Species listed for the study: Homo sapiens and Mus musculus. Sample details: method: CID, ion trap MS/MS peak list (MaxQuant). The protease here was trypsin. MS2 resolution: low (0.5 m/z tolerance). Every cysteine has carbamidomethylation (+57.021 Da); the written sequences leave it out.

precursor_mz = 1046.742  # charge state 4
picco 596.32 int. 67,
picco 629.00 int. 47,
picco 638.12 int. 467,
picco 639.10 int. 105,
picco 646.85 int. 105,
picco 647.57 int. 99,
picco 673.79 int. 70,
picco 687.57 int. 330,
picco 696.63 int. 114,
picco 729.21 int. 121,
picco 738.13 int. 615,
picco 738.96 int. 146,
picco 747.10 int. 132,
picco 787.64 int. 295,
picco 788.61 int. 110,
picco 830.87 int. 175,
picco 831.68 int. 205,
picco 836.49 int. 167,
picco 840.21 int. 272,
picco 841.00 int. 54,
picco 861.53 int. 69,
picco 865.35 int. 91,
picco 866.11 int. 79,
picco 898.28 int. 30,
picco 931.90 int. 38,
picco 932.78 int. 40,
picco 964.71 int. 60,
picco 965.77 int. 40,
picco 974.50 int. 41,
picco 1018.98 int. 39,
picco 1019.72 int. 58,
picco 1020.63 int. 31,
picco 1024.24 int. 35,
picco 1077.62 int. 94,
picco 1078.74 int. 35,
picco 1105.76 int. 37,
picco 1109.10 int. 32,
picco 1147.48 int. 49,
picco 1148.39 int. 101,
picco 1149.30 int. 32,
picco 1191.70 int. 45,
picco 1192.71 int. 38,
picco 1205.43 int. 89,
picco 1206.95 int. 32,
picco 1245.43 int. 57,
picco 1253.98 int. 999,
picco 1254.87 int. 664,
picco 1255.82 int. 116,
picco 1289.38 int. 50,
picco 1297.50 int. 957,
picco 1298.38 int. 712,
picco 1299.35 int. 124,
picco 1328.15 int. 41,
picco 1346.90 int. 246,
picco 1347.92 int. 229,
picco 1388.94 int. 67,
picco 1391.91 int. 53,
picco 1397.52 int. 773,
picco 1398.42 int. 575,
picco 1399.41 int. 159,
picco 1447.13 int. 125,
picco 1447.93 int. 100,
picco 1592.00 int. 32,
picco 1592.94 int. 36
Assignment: TN[Ammonia-loss]HIGHTGYLNTVTVSPDGSLCASGGKDGQAMLWDLNEGK, outside chance, 25% / TNHIGHTGYLN[Ammonia-loss]TVTVSPDGSLCASGGKDGQAMLWDLNEGK, outside chance, 10% / another sequence or form, favoured, 65%
Measured neutral mass: 4182.939 Da
Peak labels under the best match:
y7	861.53
y8	974.50
y15++	831.68
y19++	1018.98
y22++	1147.48
y23++	1205.43
y24++	1253.98
y25++	1297.50
y25+++	865.35
y27++	1397.52
y27+++	931.90
y28++	1447.13
b10	1077.62
b11	1191.70
b11++	596.32
b12++	646.85
b13++	696.63
b14++	747.10
b16++	840.21
y26++ or b39+++	1346.90
b10 iso1	1078.74
b11 iso1	1192.71